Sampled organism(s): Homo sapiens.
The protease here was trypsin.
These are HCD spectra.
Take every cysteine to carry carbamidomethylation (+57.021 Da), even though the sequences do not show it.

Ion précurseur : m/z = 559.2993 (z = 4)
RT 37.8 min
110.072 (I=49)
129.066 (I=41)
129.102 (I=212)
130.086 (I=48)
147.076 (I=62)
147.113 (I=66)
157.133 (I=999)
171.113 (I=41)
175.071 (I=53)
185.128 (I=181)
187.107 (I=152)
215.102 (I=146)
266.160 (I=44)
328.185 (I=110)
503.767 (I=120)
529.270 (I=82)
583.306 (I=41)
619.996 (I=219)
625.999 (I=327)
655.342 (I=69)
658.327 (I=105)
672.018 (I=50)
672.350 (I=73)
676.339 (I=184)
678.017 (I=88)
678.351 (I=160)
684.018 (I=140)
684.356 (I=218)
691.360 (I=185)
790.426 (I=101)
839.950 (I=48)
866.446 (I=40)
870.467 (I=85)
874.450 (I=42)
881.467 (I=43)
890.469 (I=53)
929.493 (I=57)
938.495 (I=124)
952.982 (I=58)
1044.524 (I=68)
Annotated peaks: 157.133 [a2], 625.999 [y17³⁺], 684.356 [y19³⁺ iso1], 129.102 [y1-H2O], 676.339 [y6], 185.128 [b2], 187.107 [internal-VS], 684.018 [y19³⁺], 938.495 [y17²⁺], 503.767 [y9²⁺], 658.327 [y6-H2O], 529.270 [y5], 1044.524 [b20²⁺], 147.113 [y1], 147.076 [internal-SS-CO], 929.493 [y17-H2O²⁺], 175.071 [internal-SS], 110.072 [immonium H], 130.086 [y1-NH3], 266.160 [y2-H2O]
Top candidate: AISSPTVSRLTDTTKFTGSHK (prob. 90%)
Theoretical neutral mass: 2233.1703 Da; Mass error: -1.0 ppm; Intensity explained: 66%; Backbone bonds with an ion: 6 of 20; Protein: Tubulin polymerization-promoting protein (TPPP, O94811); Protein positions: 157-177